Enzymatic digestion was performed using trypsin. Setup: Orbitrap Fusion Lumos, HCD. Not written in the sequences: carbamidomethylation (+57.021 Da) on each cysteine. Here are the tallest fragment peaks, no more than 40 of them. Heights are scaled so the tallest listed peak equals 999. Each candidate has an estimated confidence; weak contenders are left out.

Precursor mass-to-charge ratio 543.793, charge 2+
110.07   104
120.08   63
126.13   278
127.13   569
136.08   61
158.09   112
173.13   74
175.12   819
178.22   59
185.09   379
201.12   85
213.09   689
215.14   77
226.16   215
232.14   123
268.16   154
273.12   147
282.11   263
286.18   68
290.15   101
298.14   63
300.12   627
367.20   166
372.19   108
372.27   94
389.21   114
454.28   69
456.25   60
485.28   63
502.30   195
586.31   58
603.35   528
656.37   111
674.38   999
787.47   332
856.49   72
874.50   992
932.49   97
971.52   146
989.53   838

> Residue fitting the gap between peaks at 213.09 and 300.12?
The two peaks differ by 87.03; this matches serine (S), residue mass 87.03.

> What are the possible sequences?
PDSLATLVDR
Confidence: confident, 99%

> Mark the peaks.
mz,ion
158.09,y1-17
173.13,internal SL-28
175.12,y1
185.09,a2
201.12,internal SL
213.09,b2
215.14,internal TL
268.16,internal LAT-18
273.12,y2-17
282.11,b3-18
286.18,internal LAT
290.15,y2
300.12,b3
372.19,y3-17
389.21,y3
485.28,y4-17
502.30,y4
603.35,y5
656.37,y6-18
674.38,y6
787.47,y7
856.49,y8-18
874.50,y8
971.52,y9-18
989.53,y9

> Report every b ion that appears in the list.
b2 and b3.

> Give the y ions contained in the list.
y1, y2, y3, y4, y5, y6, y7, y8 and y9.

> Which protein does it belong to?
Aminopeptidase N (pepN, A0AA45LBF1), residues 550 to 559.

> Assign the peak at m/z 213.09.
That peak, m/z 213.09, is b2: the first 2 residues (PD), charge 1+.